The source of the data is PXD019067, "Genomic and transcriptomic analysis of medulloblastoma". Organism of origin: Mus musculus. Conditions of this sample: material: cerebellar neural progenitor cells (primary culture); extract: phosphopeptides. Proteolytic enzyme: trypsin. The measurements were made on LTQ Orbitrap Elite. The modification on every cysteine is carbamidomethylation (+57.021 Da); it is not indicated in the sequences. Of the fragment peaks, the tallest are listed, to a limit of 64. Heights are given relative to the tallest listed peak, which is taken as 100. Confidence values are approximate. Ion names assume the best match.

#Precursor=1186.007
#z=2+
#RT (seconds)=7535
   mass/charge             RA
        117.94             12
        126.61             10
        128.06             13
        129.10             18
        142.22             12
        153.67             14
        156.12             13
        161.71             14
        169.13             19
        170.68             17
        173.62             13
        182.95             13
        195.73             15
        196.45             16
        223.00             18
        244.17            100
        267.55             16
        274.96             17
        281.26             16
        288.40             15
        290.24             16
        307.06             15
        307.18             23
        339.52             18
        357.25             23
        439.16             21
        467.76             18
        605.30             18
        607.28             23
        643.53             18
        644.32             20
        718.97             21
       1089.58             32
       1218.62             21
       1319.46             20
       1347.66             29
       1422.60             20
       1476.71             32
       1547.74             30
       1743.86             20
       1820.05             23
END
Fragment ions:
mz,ion
129.10,y1-H2O+
244.17,y2+
357.25,y3+
1089.58,y11+
1218.62,y12+
1347.66,y13+
1476.71,y14+
1547.74,y15+
1743.86,y17+
First choice: ADNCS[Phospho]PVAEEETTGSAESVLPK (confidence 90%)
Modified residues: phosphorylation on S5; Matched intensity: 36%; Backbone bonds with an ion: 8 of 21; Precursor neutral mass: 2369.999 Da; Residues the ladder does not order: A1-S5, P6-V7, T12-V19, P21-K22